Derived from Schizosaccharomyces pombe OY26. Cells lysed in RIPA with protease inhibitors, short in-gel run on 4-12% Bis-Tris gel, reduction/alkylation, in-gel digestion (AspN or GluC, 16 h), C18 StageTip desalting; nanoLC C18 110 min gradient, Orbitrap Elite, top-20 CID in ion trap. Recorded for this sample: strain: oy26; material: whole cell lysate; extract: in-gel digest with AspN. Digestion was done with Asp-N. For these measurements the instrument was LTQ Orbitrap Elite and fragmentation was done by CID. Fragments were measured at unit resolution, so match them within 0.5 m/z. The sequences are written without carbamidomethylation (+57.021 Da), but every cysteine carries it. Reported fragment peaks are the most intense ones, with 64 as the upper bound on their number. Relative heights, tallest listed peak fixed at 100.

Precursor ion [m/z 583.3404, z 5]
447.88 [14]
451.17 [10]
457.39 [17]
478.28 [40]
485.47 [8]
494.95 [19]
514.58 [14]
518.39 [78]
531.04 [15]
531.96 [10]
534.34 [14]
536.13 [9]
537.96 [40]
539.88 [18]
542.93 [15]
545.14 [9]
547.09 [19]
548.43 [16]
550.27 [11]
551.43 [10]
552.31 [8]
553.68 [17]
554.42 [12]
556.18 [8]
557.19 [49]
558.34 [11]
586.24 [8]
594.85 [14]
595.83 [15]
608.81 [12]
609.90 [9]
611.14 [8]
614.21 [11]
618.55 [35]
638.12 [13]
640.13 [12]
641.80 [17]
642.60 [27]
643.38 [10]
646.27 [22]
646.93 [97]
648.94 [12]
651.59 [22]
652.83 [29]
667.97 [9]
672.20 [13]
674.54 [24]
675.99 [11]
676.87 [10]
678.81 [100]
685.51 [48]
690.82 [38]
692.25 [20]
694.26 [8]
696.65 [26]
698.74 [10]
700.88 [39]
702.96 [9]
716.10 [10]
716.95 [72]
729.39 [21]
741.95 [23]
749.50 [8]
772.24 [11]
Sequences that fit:
* DSKLREDLERLKKIQTHRGLRHAL (prob. 0.50)
* SKLREDLERLKKIQTHRGLRHALD (prob. 0.45)
Precursor neutral mass: 2911.666 Da
Identified fragments, taking the likeliest candidate: 478.28: y4-H2O | 618.55: b15+++ | 690.82: y17+++ | 729.39: b6